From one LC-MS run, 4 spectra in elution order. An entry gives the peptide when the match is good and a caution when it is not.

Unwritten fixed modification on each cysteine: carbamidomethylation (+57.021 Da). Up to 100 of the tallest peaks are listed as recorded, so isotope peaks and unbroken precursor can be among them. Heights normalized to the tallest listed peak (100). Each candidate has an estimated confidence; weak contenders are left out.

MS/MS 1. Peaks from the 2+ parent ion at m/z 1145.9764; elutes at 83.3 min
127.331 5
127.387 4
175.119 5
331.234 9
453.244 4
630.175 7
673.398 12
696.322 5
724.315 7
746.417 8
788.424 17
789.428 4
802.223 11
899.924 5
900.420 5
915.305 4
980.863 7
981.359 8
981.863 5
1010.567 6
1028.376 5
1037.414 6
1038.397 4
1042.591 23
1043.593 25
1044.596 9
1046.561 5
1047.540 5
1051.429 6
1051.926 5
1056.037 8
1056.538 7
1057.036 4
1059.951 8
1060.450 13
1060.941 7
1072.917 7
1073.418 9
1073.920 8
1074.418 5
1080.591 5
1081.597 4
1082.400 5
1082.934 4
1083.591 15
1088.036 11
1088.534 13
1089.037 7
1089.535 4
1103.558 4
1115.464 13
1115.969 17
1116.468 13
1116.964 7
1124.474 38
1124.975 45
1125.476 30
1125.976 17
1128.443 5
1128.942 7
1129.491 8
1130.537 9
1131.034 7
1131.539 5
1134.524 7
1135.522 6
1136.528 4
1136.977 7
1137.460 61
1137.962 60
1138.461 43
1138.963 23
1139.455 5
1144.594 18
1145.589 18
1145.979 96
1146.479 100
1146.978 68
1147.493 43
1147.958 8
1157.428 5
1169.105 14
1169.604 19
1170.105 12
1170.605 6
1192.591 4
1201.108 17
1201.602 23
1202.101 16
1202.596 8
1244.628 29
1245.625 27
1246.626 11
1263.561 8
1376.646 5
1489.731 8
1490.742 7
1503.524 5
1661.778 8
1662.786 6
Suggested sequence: (carb)-ECCHGDLLECADDRADLAK
Confidence in the match: 80%
Could also be: something else - 20%
Neutral mass: 2289.938 Da
Peaks accounted for: 331.234: y3; 673.398: y6; 788.424: y7; 1134.524: y10; 1263.561: y11; 1376.646: y12; 1489.731: y13; 1661.778: y15; 899.924: y16^2; 1059.951: y18^2; 630.175: b4; 802.223: b6; 915.305: b7; 1157.428: b9; 1503.524: b12; 980.863: b16^2; 1037.414: b17^2; 1072.917: b18^2; 1051.429: y18-NH3^2; 1136.977: parent-H2O^2; 1137.460: parent-NH3^2; 1145.979: parent^2; 789.428: y7+i; 900.420: y16^2+i; 981.359: b16^2+i; 981.863: b16^2+2i; 1051.926: y18-NH3^2+i; 1060.450: y18^2+i; 1073.418: b18^2+i; 1073.920: b18^2+2i; 1074.418: b18^2+3i; 1135.522: y10+i; 1136.528: y10+2i; 1137.962: parent-NH3^2+i; 1138.461: parent-NH3^2+2i; 1138.963: parent-NH3^2+3i; 1146.479: parent^2+i; 1146.978: parent^2+2i; 1490.742: y13+i; 1662.786: y15+i

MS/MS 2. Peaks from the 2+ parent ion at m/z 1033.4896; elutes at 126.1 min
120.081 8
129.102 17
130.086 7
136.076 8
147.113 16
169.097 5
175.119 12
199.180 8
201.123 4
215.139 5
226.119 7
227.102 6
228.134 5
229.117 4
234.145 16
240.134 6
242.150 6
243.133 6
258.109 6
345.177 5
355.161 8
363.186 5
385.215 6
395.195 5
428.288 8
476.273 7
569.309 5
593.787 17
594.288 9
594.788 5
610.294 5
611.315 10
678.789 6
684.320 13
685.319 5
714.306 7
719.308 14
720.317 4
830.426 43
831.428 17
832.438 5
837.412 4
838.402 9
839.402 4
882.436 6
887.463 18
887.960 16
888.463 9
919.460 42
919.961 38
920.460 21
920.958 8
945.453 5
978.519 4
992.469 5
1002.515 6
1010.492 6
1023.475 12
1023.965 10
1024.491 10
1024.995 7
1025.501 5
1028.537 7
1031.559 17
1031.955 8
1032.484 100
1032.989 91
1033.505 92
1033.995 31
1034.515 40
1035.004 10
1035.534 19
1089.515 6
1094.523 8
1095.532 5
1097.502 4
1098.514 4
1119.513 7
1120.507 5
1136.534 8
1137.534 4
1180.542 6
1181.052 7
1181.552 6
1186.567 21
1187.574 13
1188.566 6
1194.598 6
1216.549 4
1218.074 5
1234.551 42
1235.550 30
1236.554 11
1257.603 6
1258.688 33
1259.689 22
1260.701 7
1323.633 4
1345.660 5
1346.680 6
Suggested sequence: RWSSSDWTLDPQELESK with an M+2 precursor
Confidence in the match: 99%
Bond coverage: 7 of 16
Protein's organism: Homo sapiens
Neutral mass: 2064.965 Da (M+2 peak)
Peaks accounted for: 147.113: y1; 234.145: y2; 363.186: y3; 476.273: y4; 830.426: y7; 945.453: y8; 1345.660: y11; 719.308: b6; 1119.513: b9; 1234.551: b10; 129.102: y1-H2O; 130.086: y1-NH3; 345.177: y3-H2O; 1216.549: b10-H2O; 1023.475: parent-H2O^2; 1032.484: parent^2; 355.161: int(PQE); 684.320: int(PQELES); 685.319: int(PQELES)+i; 720.317: b6+i; 831.428: y7+i; 832.438: y7+2i; 1032.989: parent^2+i; 1235.550: b10+i; 1236.554: b10+2i

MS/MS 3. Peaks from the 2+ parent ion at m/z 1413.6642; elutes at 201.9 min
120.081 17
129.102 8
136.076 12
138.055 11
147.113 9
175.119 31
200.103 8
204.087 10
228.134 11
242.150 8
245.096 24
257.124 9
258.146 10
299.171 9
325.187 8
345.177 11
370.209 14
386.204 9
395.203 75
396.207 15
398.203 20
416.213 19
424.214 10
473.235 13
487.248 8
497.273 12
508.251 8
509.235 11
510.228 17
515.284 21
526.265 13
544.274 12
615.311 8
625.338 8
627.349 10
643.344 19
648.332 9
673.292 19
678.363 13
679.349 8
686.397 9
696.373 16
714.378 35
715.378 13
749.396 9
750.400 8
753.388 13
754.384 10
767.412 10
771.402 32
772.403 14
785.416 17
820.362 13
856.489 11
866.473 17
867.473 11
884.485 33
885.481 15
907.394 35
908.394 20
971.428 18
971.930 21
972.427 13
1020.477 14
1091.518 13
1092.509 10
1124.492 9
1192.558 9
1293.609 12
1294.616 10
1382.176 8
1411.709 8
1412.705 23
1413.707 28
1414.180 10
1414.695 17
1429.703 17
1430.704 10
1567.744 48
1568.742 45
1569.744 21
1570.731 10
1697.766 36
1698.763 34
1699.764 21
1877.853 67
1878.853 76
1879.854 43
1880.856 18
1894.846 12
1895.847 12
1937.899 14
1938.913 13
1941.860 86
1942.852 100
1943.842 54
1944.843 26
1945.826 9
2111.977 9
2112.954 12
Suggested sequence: AVSTGVQAGIPM(ox)PCFTTALSFYDGYR with an M+1 precursor
Confidence in the match: 98%
Bond coverage: 18 of 25
Protein's organism: Homo sapiens
Neutral mass: 2825.314 Da (M+1 peak)
Peaks accounted for: 175.119: y1; 395.203: y3; 510.228: y4; 673.292: y5; 820.362: y6; 907.394: y7; 1020.477: y8; 1091.518: y9; 1192.558: y10; 1293.609: y11; 1697.766: y14; 1941.860: y16; 971.428: y16^2; 2111.977: y18; 258.146: b3; 416.213: b5; 515.284: b6; 643.344: b7; 714.378: b8; 771.402: b9; 884.485: b10; 1877.853: y16-CH4SO; 398.203: b5-H2O; 497.273: b6-H2O; 625.338: b7-H2O; 696.373: b8-H2O; 753.388: b9-H2O; 866.473: b10-H2O; 856.489: a10; 200.103: int(QA); 228.134: int(VQ); 242.150: int(AGI); 245.096: int(PM(ox)); 257.124: int(QAG); 299.171: int(VQA); 345.177: int(VSTG); 370.209: int(QAGI); 386.204: int(TGVQ); 120.081: immonium F; 136.076: immonium Y; 396.207: y3+i; 715.378: b8+i; 772.403: b9+i; 867.473: b10-H2O+i; 908.394: y7+i; 971.930: y16^2+i; 972.427: y16^2+2i; 1294.616: y11+i; 1698.763: y14+i; 1699.764: y14+2i; 1878.853: y16-CH4SO+i; 1879.854: y16-CH4SO+2i; 1880.856: y16-CH4SO+3i; 1942.852: y16+i; 1943.842: y16+2i; 1944.843: y16+3i

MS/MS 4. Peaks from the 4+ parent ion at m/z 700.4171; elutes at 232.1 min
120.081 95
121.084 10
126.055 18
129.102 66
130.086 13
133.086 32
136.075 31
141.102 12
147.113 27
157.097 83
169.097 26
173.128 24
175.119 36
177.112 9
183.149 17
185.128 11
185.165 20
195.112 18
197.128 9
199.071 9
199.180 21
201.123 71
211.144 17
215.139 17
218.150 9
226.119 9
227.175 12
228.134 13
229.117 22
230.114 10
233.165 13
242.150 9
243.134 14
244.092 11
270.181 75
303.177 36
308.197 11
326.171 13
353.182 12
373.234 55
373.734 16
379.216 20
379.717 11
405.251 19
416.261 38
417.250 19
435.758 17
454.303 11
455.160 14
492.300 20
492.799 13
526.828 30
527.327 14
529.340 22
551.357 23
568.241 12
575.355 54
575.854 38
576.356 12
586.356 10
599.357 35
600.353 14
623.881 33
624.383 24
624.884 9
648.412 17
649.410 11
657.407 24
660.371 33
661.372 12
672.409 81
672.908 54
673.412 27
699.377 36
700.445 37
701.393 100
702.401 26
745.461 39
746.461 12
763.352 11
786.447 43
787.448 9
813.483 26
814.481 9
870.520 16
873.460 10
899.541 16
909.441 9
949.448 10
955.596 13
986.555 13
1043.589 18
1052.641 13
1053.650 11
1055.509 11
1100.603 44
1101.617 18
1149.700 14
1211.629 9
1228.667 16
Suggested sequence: DIPAPSPPLPLLSGVPPPPPLPPPPPIK with an M+1 precursor
Confidence in the match: 90%
Bond coverage: 12 of 27
Protein's organism: Homo sapiens
Neutral mass: 2797.639 Da (M+1 peak)
Peaks accounted for: 147.113: y1; 454.303: y4; 551.357: y5; 648.412: y6; 745.461: y7; 373.234: y7^2; 955.596: y9; 1052.641: y10; 526.828: y10^2; 1149.700: y11; 575.355: y11^2; 623.881: y12^2; 672.409: y13^2; 229.117: b2; 326.171: b3; 129.102: y1-H2O; 130.086: y1-NH3; 201.123: a2; 308.197: int(PPL); 353.182: int(PAPS); 405.251: int(PPLP); 599.357: int(PPPPPL); 373.734: y7^2+i; 527.327: y10^2+i; 575.854: y11^2+i; 576.356: y11^2+2i; 624.383: y12^2+i; 624.884: y12^2+2i; 649.410: y6+i; 672.908: y13^2+i; 673.412: y13^2+2i; 746.461: y7+i; 1053.650: y10+i

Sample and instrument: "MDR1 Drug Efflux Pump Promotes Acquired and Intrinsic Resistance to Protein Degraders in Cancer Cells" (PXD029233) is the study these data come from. The analysed material came from Homo sapiens. Cells lysed in HEPES/4% SDS; LysC and trypsin digestion; C18 and PGC cleanup; label-free nanoLC on a 50 cm C18 column with a 305 min gradient; Q Exactive or Q Exactive Plus, top-15 data-dependent acquisition. Conditions of this sample: strain: SUM159; material: cancer cells; resistance: MZ1-resistant; extract: total proteome. enzyme=trypsin. The spectra were recorded with HCD fragmentation.